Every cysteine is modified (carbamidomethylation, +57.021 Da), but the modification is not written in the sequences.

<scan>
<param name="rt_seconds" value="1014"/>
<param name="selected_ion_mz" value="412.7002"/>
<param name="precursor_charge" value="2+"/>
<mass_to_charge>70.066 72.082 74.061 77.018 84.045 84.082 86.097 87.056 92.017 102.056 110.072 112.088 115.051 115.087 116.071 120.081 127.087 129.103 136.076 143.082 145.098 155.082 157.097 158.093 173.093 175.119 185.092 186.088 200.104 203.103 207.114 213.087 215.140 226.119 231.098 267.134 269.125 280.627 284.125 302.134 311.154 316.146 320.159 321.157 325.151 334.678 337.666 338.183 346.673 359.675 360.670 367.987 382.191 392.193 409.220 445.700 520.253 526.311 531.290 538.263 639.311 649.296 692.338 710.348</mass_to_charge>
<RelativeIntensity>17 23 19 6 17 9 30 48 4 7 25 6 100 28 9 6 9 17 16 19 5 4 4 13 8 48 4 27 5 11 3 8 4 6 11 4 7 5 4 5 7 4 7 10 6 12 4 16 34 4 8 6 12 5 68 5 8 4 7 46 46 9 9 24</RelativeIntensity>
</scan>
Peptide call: (carb)-AATEAYR [fairly confident, 90%]
Precursor error: +4.1 ppm
Intensity explained: 67%
Cleavages seen: 6 of 6
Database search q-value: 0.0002
Organism: Candidatus Nitrospira
Identified fragments: 74.06 imm(T); 84.05 imm(E-H2O); 87.06 a1+; 102.06 imm(E); 112.09 imm(R-NH3); 115.05 b1+; 136.08 imm(Y); 145.10 internal AT-CO; 155.08 internal AT-H2O; 158.09 a2+; 173.09 internal AT; 175.12 y1+; 186.09 b2+; 203.10 internal TE-CO; 213.09 internal TE-H2O; 231.10 internal TE; 269.13 b3-H2O+; 284.13 internal ATE-H2O; 302.13 internal ATE; 311.15 y5-H2O++; 320.16 y5++; 321.16 y2-NH3+; 338.18 y2+; 346.67 y6-H2O++; 392.19 y3-NH3+; 409.22 y3+; 520.25 y4-H2O+; 538.26 y4+; 639.31 y5+; 692.34 y6-H2O+; 710.35 y6+

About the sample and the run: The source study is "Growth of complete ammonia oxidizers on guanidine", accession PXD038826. The sample is from Candidatus Nitrospira inopinata. Protease for the digest: trypsin. Tandem mass spectra were obtained on Q Exactive HF by means of HCD fragmentation.